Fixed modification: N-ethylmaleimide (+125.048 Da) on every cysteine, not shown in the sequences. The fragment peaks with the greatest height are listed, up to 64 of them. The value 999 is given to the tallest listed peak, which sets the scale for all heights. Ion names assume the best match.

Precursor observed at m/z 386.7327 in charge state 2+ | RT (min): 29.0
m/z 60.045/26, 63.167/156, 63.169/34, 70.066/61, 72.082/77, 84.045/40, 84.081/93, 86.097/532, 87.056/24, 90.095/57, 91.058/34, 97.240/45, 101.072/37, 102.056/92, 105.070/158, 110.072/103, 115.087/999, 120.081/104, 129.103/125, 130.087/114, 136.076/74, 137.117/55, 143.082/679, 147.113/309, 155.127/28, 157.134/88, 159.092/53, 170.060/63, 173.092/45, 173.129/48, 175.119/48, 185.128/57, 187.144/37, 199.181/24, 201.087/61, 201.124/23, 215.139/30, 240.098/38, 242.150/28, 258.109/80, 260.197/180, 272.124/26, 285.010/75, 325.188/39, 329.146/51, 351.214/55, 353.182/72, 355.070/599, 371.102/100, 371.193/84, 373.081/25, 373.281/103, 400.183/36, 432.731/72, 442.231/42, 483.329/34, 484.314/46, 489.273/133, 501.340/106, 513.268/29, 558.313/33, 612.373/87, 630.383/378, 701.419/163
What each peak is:
mz,ion
147.113,y(1)
260.197,y(2)
373.281,y(3)
501.340,y(4)
630.383,y(5)
701.419,y(6)
351.214,y(6)++
143.082,b(2)
272.124,b(3)
400.183,b(4)
513.268,b(5)
129.103,y(1)-H2O
130.087,y(1)-NH3
483.329,y(4)-H2O
484.314,y(4)-NH3
612.373,y(5)-H2O
115.087,a(2)
173.092,int(AE-CO)
201.087,int(AE)
240.098,int(EQ-H2O)
242.150,int(QI)
258.109,int(EQ)
329.146,int(AEQ)
353.182,int(EQI-H2O)
371.193,int(EQI)
442.231,int(AEQI)
84.045,immonium E-H2O
84.081,immonium K-NH3
86.097,immonium L/I
101.072,immonium Q
102.056,immonium E
Proposed sequence: AAEQILK
Conf.: 99%
Next best: none in contention
Mass error: +2.3 ppm; Observed mass: 771.451 Da

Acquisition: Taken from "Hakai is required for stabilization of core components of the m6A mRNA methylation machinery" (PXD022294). Source species: Drosophila melanogaster. Recorded for this sample: strain: S2R+; material: cells; silac mix: Hakai knockdown (heavy) vs lacZ control knockdown (light), forward. The protease here was trypsin. Mass spectrometer Q Exactive Plus, fragmentation HCD.